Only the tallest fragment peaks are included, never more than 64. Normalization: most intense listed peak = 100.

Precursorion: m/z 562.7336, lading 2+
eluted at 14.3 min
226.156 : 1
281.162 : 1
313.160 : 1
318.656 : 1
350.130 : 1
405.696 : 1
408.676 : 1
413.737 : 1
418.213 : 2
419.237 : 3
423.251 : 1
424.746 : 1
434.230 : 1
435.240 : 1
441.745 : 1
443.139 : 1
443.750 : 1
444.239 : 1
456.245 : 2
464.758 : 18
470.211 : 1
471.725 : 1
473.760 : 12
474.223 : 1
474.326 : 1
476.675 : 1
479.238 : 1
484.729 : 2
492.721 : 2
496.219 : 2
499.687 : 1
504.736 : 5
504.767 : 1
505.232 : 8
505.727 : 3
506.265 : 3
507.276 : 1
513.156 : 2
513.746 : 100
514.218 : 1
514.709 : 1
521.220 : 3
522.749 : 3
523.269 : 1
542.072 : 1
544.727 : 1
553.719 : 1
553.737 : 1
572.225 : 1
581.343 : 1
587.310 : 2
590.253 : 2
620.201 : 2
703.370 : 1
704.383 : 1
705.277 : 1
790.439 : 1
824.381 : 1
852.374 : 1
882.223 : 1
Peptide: S[Phospho]RSKS[Phospho]PFR
Reliability: low, 55%
Also possible: S[Phospho]RS[Phospho]KSPFR (low, 40%)
Source protein: RNA-binding protein 39 (RBM39, Q14498)
Position in protein: 125-132
Taxon: Homo sapiens
Precursor neutral mass: 1123.453 Da
Peak labels under the best match:
y3 +PFR	419.237
y7++	479.238
b3-H3PO4	313.160
b4-H2O	521.220
b7-H3PO4	852.374
prec-H3PO4++	513.746
prec-H2O++	553.737

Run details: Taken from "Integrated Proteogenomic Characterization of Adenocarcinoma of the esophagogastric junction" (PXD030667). Species sampled: Homo sapiens. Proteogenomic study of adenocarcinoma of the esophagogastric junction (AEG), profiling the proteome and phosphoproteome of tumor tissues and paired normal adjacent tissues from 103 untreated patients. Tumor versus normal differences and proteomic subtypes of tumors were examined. The sample was digested using trypsin. Spectra from autoflex.